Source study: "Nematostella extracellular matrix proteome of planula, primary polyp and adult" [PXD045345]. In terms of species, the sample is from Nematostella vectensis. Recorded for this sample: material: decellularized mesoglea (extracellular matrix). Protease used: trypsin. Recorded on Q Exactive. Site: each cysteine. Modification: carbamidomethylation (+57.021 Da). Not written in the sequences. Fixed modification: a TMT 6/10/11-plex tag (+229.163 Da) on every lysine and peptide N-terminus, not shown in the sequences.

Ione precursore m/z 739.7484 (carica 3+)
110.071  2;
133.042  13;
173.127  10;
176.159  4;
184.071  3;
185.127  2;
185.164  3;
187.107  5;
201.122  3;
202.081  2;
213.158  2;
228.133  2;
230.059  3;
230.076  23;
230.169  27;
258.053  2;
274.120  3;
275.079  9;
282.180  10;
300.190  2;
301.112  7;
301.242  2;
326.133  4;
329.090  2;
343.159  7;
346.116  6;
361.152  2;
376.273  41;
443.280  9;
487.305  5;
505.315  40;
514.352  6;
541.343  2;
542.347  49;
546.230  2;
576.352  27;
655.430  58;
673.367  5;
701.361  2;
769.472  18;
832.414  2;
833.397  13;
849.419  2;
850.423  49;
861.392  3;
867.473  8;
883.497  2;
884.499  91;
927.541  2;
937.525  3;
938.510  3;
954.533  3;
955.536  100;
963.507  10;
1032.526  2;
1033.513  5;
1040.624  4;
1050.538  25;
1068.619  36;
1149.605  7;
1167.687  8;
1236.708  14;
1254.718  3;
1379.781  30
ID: VNVLNDALVSICNAEK, probability 99%
Mods: only the fixed ones; Formula: C90[13C]8H167N23[15N]2O30S; Intensity explained: 92%; Protein match: 40S ribosomal protein S15a (NEMVEDRAFT_v1g159589, A7RJV0); Location: 4-19; Measured neutral mass: 2216.223 Da
Ion assignments:
m/z 376.273: y1
m/z 505.315: y2
m/z 576.352: y3
m/z 850.423: y5
m/z 963.507: y6
m/z 1050.538: y7
m/z 1149.605: y8
m/z 443.280: b2
m/z 542.347: b3
m/z 655.430: b4
m/z 769.472: b5
m/z 884.499: b6
m/z 955.536: b7
m/z 1068.619: b8
m/z 1167.687: b9
m/z 1254.718: b10
m/z 487.305: y2-H2O
m/z 673.367: y4-NH3
m/z 832.414: y5-H2O
m/z 833.397: y5-NH3
m/z 1032.526: y7-H2O
m/z 1033.513: y7-NH3
m/z 867.473: b6-NH3
m/z 937.525: b7-H2O
m/z 938.510: b7-NH3
m/z 1236.708: b10-H2O
m/z 301.242: a1
m/z 514.352: a3
m/z 927.541: a7
m/z 1040.624: a8
m/z 173.127: internal SI-CO
m/z 185.127: internal AL
m/z 185.164: internal VL-CO
m/z 187.107: internal VS
m/z 201.122: internal SI
m/z 202.081: internal ND-CO
m/z 213.158: internal VL
m/z 228.133: internal LN
m/z 230.076: internal ND
m/z 274.120: internal IC
m/z 275.079: internal CN
m/z 282.180: internal LVS-H2O
m/z 300.190: internal LVS
m/z 301.112: internal NDA
m/z 343.159: internal LND
m/z 346.116: internal CNA
m/z 361.152: internal SIC
m/z 133.042: immonium C(cam)
m/z 230.169: whole tag